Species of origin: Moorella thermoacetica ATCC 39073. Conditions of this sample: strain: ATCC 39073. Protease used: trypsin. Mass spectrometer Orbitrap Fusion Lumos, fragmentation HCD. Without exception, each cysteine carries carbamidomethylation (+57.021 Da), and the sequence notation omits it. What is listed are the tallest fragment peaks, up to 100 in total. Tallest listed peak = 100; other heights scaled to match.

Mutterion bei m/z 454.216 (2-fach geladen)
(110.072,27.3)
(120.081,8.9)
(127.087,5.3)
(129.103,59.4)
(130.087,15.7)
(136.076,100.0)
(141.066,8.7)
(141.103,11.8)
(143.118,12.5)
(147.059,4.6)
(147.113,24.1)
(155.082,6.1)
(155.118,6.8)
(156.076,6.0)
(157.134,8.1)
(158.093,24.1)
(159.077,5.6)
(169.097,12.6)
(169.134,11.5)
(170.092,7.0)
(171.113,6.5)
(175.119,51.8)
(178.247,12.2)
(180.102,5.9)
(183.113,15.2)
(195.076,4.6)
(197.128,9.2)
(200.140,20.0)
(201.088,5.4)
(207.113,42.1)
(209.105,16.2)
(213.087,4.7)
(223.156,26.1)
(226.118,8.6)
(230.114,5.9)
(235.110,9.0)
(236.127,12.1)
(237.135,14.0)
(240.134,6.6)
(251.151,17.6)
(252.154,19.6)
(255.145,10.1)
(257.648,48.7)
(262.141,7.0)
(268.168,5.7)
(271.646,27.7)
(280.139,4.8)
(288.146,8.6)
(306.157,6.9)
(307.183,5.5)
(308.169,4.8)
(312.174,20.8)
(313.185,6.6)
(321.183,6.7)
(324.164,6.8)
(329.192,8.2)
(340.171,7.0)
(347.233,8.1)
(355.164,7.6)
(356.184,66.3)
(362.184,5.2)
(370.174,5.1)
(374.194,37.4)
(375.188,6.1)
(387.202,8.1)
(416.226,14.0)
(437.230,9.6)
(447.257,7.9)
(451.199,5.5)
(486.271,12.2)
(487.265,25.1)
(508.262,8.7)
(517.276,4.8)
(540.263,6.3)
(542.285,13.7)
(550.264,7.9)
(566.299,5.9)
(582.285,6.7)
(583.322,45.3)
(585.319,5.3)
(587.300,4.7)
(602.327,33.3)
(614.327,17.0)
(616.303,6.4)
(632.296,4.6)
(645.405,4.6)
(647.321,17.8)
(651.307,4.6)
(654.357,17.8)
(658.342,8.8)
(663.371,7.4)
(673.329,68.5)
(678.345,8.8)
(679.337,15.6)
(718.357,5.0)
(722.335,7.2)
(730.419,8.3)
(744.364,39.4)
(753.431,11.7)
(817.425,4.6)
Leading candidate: YAGEASGPR, probability 0.99
Mods: none; Calculated mass: 906.4195 Da; Bond coverage: 7 of 8; Precursor neutral mass: 906.417 Da; Order taken from the database: G7-P8
Labelled peaks:
* 175.119 = y1
* 329.192 = y3
* 416.226 = y4
* 487.265 = y5
* 616.303 = y6
* 673.329 = y7
* 744.364 = y8
* 235.110 = b2
* 158.093 = y1-NH3
* 255.145 = y2-NH3
* 207.113 = a2
* 136.076 = imm(Y)
Probable second peptide in the scan: HVHPAVAPVM[Oxidation]ER [z=3] - b2 237.135, b3 374.194, y3 451.199, b5 542.285, y4 550.264, y5 647.321, y6 718.357, y7 817.425